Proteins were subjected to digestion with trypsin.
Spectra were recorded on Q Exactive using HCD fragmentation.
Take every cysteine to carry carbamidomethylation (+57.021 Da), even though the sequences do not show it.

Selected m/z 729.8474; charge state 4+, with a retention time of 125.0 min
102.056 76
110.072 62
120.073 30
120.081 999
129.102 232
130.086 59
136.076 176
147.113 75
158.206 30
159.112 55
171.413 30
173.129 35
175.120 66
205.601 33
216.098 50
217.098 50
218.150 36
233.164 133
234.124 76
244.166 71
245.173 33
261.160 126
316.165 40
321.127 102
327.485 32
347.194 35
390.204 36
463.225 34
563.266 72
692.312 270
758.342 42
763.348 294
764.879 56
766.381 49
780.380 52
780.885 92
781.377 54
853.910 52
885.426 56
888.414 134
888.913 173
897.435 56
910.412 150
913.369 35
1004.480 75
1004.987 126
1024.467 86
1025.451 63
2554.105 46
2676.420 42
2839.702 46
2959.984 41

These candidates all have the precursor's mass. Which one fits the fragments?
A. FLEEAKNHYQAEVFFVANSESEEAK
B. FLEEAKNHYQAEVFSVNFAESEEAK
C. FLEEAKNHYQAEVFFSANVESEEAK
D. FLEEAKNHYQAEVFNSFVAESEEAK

B
In terms of matched b and y ions, the counts are 9 for A, 13 for B, 9 for C and 10 for D.

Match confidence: 0.99
Interpreted peaks:
y1 147.113
y2 218.150
y3 347.194
y5 563.266
y6 692.312
y7 763.348
y8 910.412
y9 1024.467
b2 261.160
b3 390.204
b13++ 780.380
b14++ 853.910
b15++ 897.435
y1-H2O 129.102
y1-NH3 130.086
b15-H2O++ 888.414
b15-NH3++ 888.913
a2 233.164
Imm-E 102.056
Imm-H 110.072
Imm-F 120.081
Imm-Y 136.076
b13++ iso1 780.885